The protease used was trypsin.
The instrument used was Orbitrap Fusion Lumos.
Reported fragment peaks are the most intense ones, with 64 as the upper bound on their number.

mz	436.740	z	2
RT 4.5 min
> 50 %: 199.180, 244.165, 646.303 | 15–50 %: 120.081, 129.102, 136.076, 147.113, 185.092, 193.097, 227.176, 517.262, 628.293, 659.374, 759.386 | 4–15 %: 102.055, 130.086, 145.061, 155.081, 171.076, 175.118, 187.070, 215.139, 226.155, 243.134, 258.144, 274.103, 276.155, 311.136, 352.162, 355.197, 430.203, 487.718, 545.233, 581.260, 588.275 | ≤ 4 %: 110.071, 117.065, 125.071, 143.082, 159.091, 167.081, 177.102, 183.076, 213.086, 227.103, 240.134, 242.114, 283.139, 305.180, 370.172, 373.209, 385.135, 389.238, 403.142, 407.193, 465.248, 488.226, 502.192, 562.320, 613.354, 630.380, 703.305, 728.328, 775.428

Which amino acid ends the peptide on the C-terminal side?
That is lysine (K).

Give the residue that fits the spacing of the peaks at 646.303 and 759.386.
Peak-to-peak difference 113.083; matches leucine or isoleucine (L/I), residue mass 113.084.

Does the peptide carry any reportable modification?
No, nothing to report.

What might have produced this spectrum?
{"LLESGEPK": 0.99}

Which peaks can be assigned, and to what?
102.055	immonium E
117.065	int SG-CO
129.102	y1-H2O
130.086	y1-NH3
145.061	int SG
147.113	y1
187.070	int GE
199.180	a2
215.139	int LE-CO
226.155	y2-H2O
227.103	int EP
227.176	b2
243.134	int LE
244.165	y2
274.103	int ESG
355.197	y3-H2O
373.209	y3
517.262	y5
628.293	y6-H2O
646.303	y6
759.386	y7

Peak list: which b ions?
b2.